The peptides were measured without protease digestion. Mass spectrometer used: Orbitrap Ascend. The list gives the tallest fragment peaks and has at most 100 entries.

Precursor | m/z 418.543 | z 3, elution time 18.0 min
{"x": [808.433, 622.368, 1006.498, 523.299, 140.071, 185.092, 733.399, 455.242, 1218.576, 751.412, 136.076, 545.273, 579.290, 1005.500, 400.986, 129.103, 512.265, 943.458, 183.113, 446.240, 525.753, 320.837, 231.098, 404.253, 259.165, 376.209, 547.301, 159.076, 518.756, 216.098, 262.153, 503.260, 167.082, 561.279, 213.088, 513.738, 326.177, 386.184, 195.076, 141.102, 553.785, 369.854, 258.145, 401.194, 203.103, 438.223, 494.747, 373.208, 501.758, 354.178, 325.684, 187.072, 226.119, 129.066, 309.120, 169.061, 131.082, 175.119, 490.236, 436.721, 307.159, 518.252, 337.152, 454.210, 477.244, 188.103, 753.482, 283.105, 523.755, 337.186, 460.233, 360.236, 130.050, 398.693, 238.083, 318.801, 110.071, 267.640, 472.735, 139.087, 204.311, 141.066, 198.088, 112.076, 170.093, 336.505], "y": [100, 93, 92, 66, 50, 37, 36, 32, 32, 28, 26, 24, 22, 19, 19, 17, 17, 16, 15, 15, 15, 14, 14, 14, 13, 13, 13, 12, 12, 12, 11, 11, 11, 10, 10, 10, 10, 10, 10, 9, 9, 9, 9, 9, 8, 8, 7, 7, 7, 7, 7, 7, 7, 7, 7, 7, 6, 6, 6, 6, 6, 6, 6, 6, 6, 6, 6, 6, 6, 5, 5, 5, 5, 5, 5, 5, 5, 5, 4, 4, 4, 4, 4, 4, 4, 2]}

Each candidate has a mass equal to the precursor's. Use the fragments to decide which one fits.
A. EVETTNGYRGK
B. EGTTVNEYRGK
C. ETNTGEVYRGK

C
For the b and y ions, the match counts are 4 for A, 5 for B and 10 for C.

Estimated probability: 99%
Ions assigned:
  360.236 y3
  523.299 y4
  262.153 y4 2+
  622.368 y5
  751.412 y6
  376.209 y6 2+
  808.433 y7
  455.242 y8 2+
  512.265 y9 2+
  231.098 b2
  129.103 y1-H2O
  733.399 y6-H2O
  446.240 y8-H2O 2+
  1006.498 y9-NH3
  503.260 y9-H2O 2+
  553.785 y10-H2O 2+
  213.088 b2-H2O
  203.103 a2
  131.082 internal TG-CO
  141.066 internal TG-H2O
  159.076 internal TG
  169.061 internal GE-H2O
  187.072 internal GE
  188.103 internal TN-CO
  198.088 internal TN-H2O
  216.098 internal TN
  136.076 imm Y